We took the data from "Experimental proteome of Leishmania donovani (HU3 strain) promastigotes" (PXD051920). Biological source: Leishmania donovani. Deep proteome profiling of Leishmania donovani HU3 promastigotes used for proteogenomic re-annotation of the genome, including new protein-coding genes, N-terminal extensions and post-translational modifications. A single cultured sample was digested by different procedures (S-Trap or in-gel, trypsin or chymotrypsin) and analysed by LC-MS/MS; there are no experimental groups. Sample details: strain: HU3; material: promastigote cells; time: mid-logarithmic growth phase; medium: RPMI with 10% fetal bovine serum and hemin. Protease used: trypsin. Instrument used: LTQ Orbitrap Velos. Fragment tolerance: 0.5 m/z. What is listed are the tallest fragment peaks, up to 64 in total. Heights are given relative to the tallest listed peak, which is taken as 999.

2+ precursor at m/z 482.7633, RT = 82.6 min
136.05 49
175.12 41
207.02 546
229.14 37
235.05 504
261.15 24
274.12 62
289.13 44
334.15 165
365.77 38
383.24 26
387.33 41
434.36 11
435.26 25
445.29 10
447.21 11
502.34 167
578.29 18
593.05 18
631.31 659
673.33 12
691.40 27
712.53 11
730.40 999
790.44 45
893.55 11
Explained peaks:
- y6, 730.40
- y5, 631.31
- a2, 207.02
- b2, 235.05
- y4, 502.34
- b3, 334.15
- y2, 274.12
- immonium Y, 136.05
- b7, 790.44
- y1, 175.12
- y3, 387.33
- y6(2+), 365.77
- b6, 691.40
- a4, 435.26
- b5, 578.29
- b6-H2O, 673.33
- b4-H2O, 445.29
Putative peptide: AYVEDIVR - high, 99%
Formula: C43H69N11O14
Monoisotopic mass: 963.5025 Da
Matched intensity: 95%
Backbone bonds with an ion: 6 of 7
Residues whose order the peaks leave open: A1-Y2